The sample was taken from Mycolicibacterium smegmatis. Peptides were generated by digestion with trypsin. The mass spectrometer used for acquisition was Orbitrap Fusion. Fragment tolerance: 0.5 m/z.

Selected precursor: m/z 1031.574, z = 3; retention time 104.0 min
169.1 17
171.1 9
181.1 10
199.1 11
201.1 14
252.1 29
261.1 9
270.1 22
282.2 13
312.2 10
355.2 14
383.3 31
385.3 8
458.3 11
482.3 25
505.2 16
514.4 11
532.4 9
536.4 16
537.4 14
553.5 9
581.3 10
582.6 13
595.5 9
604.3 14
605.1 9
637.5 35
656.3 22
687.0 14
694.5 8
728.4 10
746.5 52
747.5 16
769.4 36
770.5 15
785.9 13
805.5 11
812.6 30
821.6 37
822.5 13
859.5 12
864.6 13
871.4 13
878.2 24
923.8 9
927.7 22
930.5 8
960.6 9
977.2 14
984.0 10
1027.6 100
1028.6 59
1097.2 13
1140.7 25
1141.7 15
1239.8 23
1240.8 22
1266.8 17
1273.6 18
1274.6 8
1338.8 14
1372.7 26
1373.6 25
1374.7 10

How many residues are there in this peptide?
It contains 29 residues.

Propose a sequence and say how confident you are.
AELADRLPPYM(+15.99)VPTAIVVLPALPLTSSNK
Match confidence: very strong, 99%

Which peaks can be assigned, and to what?
1027.6 is y10, 1028.6 is y10 isotope, 746.5 is y7, 821.6 is b15^2, 769.4 is b7, 637.5 is b11^2, 812.6 is y16^2 or b15-18^2, 1372.7 is b12, 1140.7 is y11, 482.3 is b9^2 or b5-18, 1373.6 is b12 isotope, 878.2 is b16^2, 1239.8 is y12, 1240.8 is y12 isotope, 656.3 is b6, 927.7 is b17^2, 1273.6 is b11, 747.5 is y7 isotope, 536.4 is y5, 770.5 is b7 isotope, 1141.7 is y11 isotope, 977.2 is b18^2, 687.0 is b12^2, 1338.8 is y13, 201.1 is b2, 785.9 is b14^2, 859.5 is y8, 514.4 is y10^2, 984.0 is y19^2, 728.4 is y7-18, 261.1 is y2, 1274.6 is b11 isotope, 930.5 is y9, 385.3 is b4 or b7^2

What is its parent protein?
Non-ribosomal peptide synthetase (mps1, Q3L892), residues 901 to 929 (shared; other genes: 1).

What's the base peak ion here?
The peak at m/z 1027.6 is assigned to y10, which represents the last 10 residues (PALPLTSSNK), charge 1+.